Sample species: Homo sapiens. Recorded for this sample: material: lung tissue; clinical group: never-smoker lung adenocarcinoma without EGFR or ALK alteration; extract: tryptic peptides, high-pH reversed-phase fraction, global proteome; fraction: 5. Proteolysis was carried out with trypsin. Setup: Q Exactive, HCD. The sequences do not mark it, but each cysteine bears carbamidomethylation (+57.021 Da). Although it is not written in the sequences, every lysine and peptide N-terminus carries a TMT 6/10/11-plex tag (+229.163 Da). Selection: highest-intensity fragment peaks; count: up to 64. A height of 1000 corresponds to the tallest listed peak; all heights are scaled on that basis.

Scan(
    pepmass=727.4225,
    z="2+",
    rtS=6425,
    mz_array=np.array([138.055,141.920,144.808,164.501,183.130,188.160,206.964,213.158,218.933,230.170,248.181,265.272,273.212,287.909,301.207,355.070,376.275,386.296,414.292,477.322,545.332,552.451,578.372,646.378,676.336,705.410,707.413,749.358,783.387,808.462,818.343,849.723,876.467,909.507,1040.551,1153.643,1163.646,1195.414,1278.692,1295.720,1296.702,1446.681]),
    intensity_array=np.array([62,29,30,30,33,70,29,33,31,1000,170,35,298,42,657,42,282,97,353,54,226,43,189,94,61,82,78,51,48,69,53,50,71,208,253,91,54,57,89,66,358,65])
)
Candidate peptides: {"AIMTTETTK": "very strong, 99%"}
Calculated mass: 1452.8264 Da
Precursor mass error: +2.8 ppm
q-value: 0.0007
Neutral mass: 1452.830 Da
Order not fixed by the main ion series: none
Peak annotations: 230.17 = whole tag, 273.21 = a(1)+, 301.21 = b(1)+, 376.28 = y(1)+, 386.30 = a(2)+, 414.29 = b(2)+, 477.32 = y(2)+, 545.33 = b(3)+, 578.37 = y(3)+, 646.38 = b(4)+, 707.41 = y(4)+, 808.46 = y(5)+, 876.47 = b(6)+, 909.51 = y(6)+, 1040.55 = y(7)+, 1153.64 = y(8)+